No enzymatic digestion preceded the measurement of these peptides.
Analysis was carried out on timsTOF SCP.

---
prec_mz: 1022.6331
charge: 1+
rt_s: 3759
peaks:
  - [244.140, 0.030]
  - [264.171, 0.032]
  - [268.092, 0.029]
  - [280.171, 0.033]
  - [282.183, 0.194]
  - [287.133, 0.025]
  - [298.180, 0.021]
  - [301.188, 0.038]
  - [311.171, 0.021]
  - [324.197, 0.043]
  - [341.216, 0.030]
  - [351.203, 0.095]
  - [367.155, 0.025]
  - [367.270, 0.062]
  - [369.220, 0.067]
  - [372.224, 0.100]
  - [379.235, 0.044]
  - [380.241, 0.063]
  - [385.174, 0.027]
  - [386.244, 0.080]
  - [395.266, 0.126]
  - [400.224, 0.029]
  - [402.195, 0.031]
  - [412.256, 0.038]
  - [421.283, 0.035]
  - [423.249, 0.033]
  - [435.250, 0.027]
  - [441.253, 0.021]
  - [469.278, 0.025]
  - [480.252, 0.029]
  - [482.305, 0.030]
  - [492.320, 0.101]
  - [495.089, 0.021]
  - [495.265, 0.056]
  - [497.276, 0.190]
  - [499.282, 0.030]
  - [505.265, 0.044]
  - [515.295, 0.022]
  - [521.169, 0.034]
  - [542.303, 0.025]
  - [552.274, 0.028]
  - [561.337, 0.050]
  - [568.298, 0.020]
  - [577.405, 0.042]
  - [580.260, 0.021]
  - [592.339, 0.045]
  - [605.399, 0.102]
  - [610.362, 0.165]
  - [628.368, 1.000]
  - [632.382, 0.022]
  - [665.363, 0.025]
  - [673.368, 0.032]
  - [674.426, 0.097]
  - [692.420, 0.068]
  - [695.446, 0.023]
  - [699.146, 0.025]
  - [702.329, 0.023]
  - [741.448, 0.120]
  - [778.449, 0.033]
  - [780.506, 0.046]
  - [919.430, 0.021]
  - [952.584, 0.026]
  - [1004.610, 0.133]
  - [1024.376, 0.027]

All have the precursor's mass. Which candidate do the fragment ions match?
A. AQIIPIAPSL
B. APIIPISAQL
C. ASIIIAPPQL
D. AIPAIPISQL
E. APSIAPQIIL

Which one? B, APIIPISAQL. Ion matches (b and y): 0 for A, 7 for B, 0 for C, 2 for D and 3 for E.

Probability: 99%
Matched peaks: 628.368: y6, 282.183: b3, 497.276: internal PISAQ, 610.362: y6-H2O, 1004.610: precursor-H2O, 395.266: b4, 741.448: y7, 605.399: b6, 492.320: b5, 674.426: b7-H2O, 692.420: b7, 369.220: internal PISA, 367.270: a4, 577.405: a6, 421.283: internal PIIP, 280.171: internal PIS-H2O, 400.224: y4-H2O, 287.133: internal SAQ, 298.180: internal PIS